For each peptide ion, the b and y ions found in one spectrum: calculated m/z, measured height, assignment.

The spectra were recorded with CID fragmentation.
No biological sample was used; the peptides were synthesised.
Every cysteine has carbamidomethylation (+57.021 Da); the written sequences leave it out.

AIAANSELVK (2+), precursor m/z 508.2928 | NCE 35
147.113 -- 15 y1
185.128 -- 213 b2
246.181 -- 25 y2
256.166 -- 100 b3
288.174 -- 2 y5^2
327.203 -- 61 b4
345.195 -- 2 y6^2
359.265 -- 18 y3
380.714 -- 5 y7^2
416.232 -- 158 y8^2
441.246 -- 31 b5
472.774 -- 39 y9^2
488.308 -- 24 y4
528.278 -- 10 b6
575.340 -- 61 y5
657.320 -- 10 b7
689.383 -- 185 y6
760.420 -- 213 y7
770.404 -- 21 b8
831.457 -- 999 y8
869.473 -- 103 b9
944.541 -- 1 y9

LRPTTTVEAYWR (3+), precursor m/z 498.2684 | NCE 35
175.119 -- 76 y1
181.103 -- 1 y2^2
184.126 -- 2 b3^2
262.634 -- 43 y3^2
270.192 -- 43 b2
285.174 -- 7 b5^2
298.153 -- 30 y4^2
335.698 -- 49 b6^2
361.198 -- 262 y2
362.674 -- 191 y5^2
367.245 -- 46 b3
385.232 -- 599 b7^2
412.208 -- 248 y6^2
449.753 -- 874 b8^2
462.732 -- 63 y7^2
468.293 -- 15 b4
485.272 -- 999 b9^2
513.256 -- 5 y8^2
524.262 -- 618 y3
566.803 -- 202 b10^2
569.341 -- 50 b5
595.299 -- 584 y4
612.306 -- 25 y10^2
659.843 -- 116 b11^2
670.388 -- 239 b6
690.357 -- 7 y11^2
724.341 -- 732 y5
769.457 -- 292 b7
823.410 -- 51 y6
898.499 -- 23 b8
924.457 -- 2 y7
969.536 -- 17 b9
1132.600 -- 1 b10

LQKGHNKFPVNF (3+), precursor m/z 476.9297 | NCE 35
166.086 -- 450 y1
214.137 -- 6 b4^2
242.150 -- 80 b2
280.129 -- 96 y2
282.666 -- 27 b5^2
339.688 -- 19 b6^2
370.245 -- 17 b3
376.211 -- 24 y6^2
379.198 -- 16 y3
403.735 -- 103 b7^2
427.266 -- 70 b4
433.232 -- 54 y7^2
477.269 -- 3 b8^2
501.761 -- 28 y8^2
525.796 -- 51 b9^2
530.272 -- 40 y9^2
564.325 -- 44 b5
575.330 -- 579 b10^2
594.320 -- 227 y10^2
623.319 -- 228 y5
632.352 -- 999 b11^2
658.349 -- 144 y11^2
678.368 -- 22 b6
751.414 -- 16 y6
806.463 -- 20 b7
865.457 -- 15 y7
953.532 -- 11 b8
1002.516 -- 1 y8
1050.584 -- 3 b9
1059.537 -- 1 y9

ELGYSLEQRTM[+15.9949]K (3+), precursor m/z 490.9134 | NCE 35
147.113 -- 4 y1
198.102 -- 4 y3^2
243.134 -- 11 b2
276.152 -- 11 y4^2
294.148 -- 2 y2
300.155 -- 4 b3
340.181 -- 21 y5^2
395.196 -- 9 y3
404.703 -- 91 y6^2
461.245 -- 117 y7^2
504.761 -- 999 y8^2
538.772 -- 8 b9^2
551.297 -- 1 y4
586.292 -- 47 y9^2
589.296 -- 4 b10^2
614.803 -- 256 y10^2
662.814 -- 9 b11^2
671.345 -- 5 y11^2
679.356 -- 5 y5
792.377 -- 1 b7
808.398 -- 1 y6
920.436 -- 1 b8

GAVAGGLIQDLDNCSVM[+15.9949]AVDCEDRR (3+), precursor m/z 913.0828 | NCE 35
288.148 -- 1 y4^2
299.171 -- 35 b4
331.220 -- 14 y2
356.193 -- 22 b5
368.164 -- 29 y5^2
413.214 -- 21 b6
425.677 -- 38 y6^2
446.247 -- 4 y3
475.211 -- 14 y7^2
510.730 -- 20 y8^2
526.298 -- 90 b7
575.290 -- 5 y4
584.248 -- 35 y9^2
633.782 -- 17 y10^2
639.382 -- 118 b8
677.298 -- 34 y11^2
735.320 -- 19 y5
757.313 -- 33 y12^2
767.441 -- 59 b9
814.335 -- 113 y13^2
850.347 -- 7 y6
871.848 -- 190 y14^2
882.468 -- 30 b10
928.390 -- 119 y15^2
949.416 -- 1 y7
985.904 -- 407 y16^2
995.552 -- 30 b11
1020.453 -- 2 y8
1049.933 -- 782 y17^2
1106.475 -- 999 y18^2
1110.579 -- 31 b12
1163.017 -- 183 y19^2
1167.488 -- 3 y9
1191.528 -- 422 y20^2
1220.038 -- 897 y21^2
1224.622 -- 18 b13
1255.557 -- 310 y22^2
1305.091 -- 14 y23^2
1340.610 -- 1 y24^2
1353.589 -- 6 y11
1384.653 -- 12 b14
1471.685 -- 5 b15
1513.619 -- 2 y12
1570.753 -- 7 b16
1627.662 -- 2 y13
1717.788 -- 4 b17
1887.894 -- 8 b19

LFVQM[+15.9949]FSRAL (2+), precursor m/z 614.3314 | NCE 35
203.139 -- 26 y2
261.160 -- 180 b2
297.174 -- 1 y5^2
359.240 -- 124 y3
360.228 -- 77 b3
370.692 -- 4 y6^2
434.721 -- 55 y7^2
446.272 -- 151 y4
484.255 -- 276 y8^2
488.287 -- 30 b4
513.266 -- 715 b8^2
548.784 -- 999 b9^2
557.789 -- 90 y9^2
593.341 -- 175 y5
635.322 -- 57 b5
740.376 -- 223 y6
782.391 -- 72 b6
868.435 -- 296 y7
869.423 -- 162 b7
967.503 -- 274 y8
1025.524 -- 126 b8
1096.561 -- 46 b9
1114.571 -- 16 y9

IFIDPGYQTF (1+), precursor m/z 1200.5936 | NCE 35
374.244 -- 1 b3
395.193 -- 10 y3
489.271 -- 7 b4
558.256 -- 7 y4
586.324 -- 6 b5
615.277 -- 3 y5
643.345 -- 22 b6
712.330 -- 999 y6
806.408 -- 285 b7
827.357 -- 271 y7
934.467 -- 450 b8
940.441 -- 48 y8
1035.515 -- 341 b9
1087.510 -- 6 y9

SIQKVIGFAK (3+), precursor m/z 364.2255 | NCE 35
109.579 -- 1 y2^2
147.113 -- 9 y1
183.113 -- 6 y3^2
201.123 -- 169 b2
211.624 -- 13 y4^2
218.150 -- 12 y2
229.142 -- 2 b4^2
268.166 -- 51 y5^2
278.676 -- 36 b5^2
317.700 -- 14 y6^2
329.182 -- 17 b3
335.218 -- 116 b6^2
365.218 -- 1 y3
381.747 -- 50 y7^2
422.240 -- 278 y4
437.263 -- 692 b8^2
445.777 -- 999 y8^2
457.277 -- 16 b4
502.319 -- 16 y9^2
535.324 -- 85 y5
556.345 -- 112 b5
634.392 -- 13 y6
669.429 -- 6 b6
726.451 -- 2 b7
762.487 -- 1 y7
873.519 -- 1 b8
1003.630 -- 1 y9

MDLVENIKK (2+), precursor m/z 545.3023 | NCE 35
247.075 -- 428 b2
275.208 -- 72 y2
316.192 -- 1 y5^2
360.159 -- 523 b3
365.727 -- 11 y6^2
388.292 -- 37 y3
422.269 -- 959 y7^2
459.227 -- 115 b4
472.250 -- 8 b8^2
479.782 -- 226 y8^2
502.335 -- 257 y4
588.270 -- 47 b5
631.377 -- 999 y5
702.313 -- 37 b6
730.446 -- 794 y6
815.397 -- 208 b7
843.530 -- 668 y7
943.492 -- 52 b8
958.557 -- 275 y8

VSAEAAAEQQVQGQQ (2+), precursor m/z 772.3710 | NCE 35
258.145 -- 46 b3
275.135 -- 37 y2
332.156 -- 239 y3
387.187 -- 118 b4
458.225 -- 145 b5
460.215 -- 518 y4
529.262 -- 439 b6
559.283 -- 363 y5
600.299 -- 554 b7
687.342 -- 569 y6
729.341 -- 762 b8
815.401 -- 899 y7
857.400 -- 505 b9
944.443 -- 881 y8
985.458 -- 406 b10
1015.480 -- 999 y9
1084.527 -- 929 b11
1086.517 -- 373 y10
1157.555 -- 302 y11
1212.585 -- 710 b12
1269.607 -- 105 b13
1286.597 -- 60 y12
1397.666 -- 423 b14

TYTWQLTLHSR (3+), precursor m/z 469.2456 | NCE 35
175.119 -- 5 y1
200.109 -- 3 y3^2
256.651 -- 1 y4^2
262.151 -- 4 y2
265.118 -- 117 b2
307.174 -- 10 y5^2
363.716 -- 8 y6^2
366.166 -- 17 b3
399.210 -- 9 y3
427.746 -- 21 y7^2
512.294 -- 9 y4
520.785 -- 98 y8^2
571.309 -- 999 y9^2
613.342 -- 12 y5
652.841 -- 26 y10^2
680.304 -- 5 b5
726.426 -- 8 y6
793.388 -- 4 b6
854.484 -- 2 y7
894.436 -- 1 b7